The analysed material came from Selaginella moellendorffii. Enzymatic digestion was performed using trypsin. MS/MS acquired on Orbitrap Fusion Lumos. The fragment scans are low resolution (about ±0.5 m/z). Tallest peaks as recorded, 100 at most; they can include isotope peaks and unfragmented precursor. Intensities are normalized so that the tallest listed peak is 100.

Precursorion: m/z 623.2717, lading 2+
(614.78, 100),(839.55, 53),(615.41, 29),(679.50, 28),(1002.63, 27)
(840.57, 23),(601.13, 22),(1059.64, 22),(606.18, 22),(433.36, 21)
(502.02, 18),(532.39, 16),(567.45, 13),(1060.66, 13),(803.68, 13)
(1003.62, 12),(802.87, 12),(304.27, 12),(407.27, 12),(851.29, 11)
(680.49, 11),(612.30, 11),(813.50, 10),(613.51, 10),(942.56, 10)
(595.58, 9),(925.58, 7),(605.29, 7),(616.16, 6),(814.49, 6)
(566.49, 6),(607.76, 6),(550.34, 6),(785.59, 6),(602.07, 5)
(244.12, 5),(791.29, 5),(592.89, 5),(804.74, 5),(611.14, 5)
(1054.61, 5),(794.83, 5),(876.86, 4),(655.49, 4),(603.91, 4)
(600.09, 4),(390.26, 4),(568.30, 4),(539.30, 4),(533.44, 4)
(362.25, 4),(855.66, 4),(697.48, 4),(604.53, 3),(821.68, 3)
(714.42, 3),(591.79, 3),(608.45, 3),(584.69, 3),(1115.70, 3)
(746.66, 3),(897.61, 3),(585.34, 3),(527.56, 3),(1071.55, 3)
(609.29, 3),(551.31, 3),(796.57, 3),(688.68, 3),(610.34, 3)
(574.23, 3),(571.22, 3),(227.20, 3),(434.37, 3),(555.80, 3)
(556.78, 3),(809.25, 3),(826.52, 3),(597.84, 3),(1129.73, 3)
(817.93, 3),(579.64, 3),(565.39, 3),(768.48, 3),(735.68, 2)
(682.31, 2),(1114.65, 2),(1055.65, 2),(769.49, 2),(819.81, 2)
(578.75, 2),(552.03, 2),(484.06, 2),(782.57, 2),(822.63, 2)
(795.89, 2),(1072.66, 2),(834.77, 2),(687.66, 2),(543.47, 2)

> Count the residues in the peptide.
It contains 9 residues.

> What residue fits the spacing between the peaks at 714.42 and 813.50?
Gap 99.08: valine (V), residue mass 99.07.

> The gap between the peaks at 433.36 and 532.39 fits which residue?
That is a gap of 99.03, so it matches valine (V) (residue mass 99.07).

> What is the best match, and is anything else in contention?
1) WGYC(cam)FVEER, 0.99

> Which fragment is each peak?
y2 = 304.27; y3 = 433.36; y4 = 532.39; y5 = 679.50; y6 = 839.55; y7 = 1002.63; y7++ = 502.02; y8 = 1059.64; b3 = 407.27; b4 = 567.45; b5 = 714.42; b6 = 813.50; b7 = 942.56; b8 = 1071.55; y3 M+1 = 434.37; y4 M+1 = 533.44; b4 M+1 = 568.30; y5 M+1 = 680.49; b6 M+1 = 814.49; y6 M+1 = 840.57; y7 M+1 = 1003.62; y8 M+1 = 1060.66; b8 M+1 = 1072.66

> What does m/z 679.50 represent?
The signal at m/z 679.50 corresponds to y5, namely the last 5 residues (FVEER), charge 1+.

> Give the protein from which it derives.
Chitin-binding type-1 domain-containing protein (SELMODRAFT_443112, D8RYP3), residues 151 to 159 (not unique: other genes encoding it, 2).

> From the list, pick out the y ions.
y2, y3, y4, y5, y6, y7 and y8.